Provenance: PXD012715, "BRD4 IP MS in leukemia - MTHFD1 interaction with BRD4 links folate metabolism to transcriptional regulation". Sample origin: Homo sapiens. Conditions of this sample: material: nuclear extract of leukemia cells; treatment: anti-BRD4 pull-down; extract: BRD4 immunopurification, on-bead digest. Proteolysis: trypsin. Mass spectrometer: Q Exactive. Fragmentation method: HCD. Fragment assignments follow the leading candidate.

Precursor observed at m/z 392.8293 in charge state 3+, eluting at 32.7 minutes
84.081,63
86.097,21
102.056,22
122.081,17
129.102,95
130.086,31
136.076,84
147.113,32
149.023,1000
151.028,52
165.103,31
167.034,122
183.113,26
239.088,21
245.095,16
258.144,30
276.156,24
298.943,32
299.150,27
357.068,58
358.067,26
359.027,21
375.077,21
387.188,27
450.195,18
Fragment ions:
ion	m/z
y(1)	147.113
y(2)	276.156
y(7)++	450.195
y(1)-H2O	129.102
y(1)-NH3	130.086
y(2)-H2O	258.144
y(3)-H2O	387.188
imm(K-NH3)	84.081
imm(E)	102.056
imm(Y)	136.076
Suggested sequence: C[Methylthio]KPM[Oxidation]SYEEK
Probability correct: 90%
Modifications: methylthio (MMTS) blocking on C1 and oxidation on M4 | Elemental formula: C48H77N11O17S3 | Share of listed intensity explained: 22% | Bonds covered: 3 of 8 | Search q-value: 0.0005 | Organism: Homo sapiens | Neutral mass: 1175.466 Da | Order not fixed by the main ion series: C1-K2, P3-E7